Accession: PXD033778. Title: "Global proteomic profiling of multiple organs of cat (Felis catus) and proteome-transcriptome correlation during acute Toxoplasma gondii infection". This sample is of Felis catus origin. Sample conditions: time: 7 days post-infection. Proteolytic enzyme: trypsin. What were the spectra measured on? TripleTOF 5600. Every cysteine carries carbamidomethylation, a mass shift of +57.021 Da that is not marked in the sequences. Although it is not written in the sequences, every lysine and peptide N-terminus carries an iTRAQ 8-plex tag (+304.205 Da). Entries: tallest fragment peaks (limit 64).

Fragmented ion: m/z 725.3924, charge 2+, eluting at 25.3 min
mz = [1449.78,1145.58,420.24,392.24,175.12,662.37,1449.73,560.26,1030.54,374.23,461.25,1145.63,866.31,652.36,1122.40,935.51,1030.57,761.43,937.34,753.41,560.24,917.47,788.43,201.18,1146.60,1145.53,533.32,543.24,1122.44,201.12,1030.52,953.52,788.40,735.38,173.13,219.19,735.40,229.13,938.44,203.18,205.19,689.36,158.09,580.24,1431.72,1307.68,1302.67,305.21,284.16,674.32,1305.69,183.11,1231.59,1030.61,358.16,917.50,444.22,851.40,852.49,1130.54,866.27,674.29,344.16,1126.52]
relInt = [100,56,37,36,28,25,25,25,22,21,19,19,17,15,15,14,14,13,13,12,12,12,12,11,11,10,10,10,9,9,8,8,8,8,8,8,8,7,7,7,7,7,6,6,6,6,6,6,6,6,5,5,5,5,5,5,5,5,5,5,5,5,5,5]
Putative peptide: DLEVVEGSAAR
P(correct): 99%
Mods: only the fixed ones
Chemical formula: C54[13C]7H104N17[15N]O22
Monoisotopic mass: 1448.7778 Da
Precursor error: -5.2 ppm
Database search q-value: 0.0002
Source protein: Myosin light chain kinase, smooth muscle (MYLK, A0ABI7XV90)
Species: Felis catus
Residues whose order the peaks leave open: V5-E6, G7-A10
Fragment annotation:
y1: 175.12
y5: 461.25
y7: 689.36
y8: 788.43
y9: 917.47
y10: 1030.54
b1: 420.24
b2: 533.32
b3: 662.37
b4: 761.43
y1-NH3: 158.09
y2-NH3: 229.13
y5-NH3: 444.22
a1: 392.24
precursor: 1449.78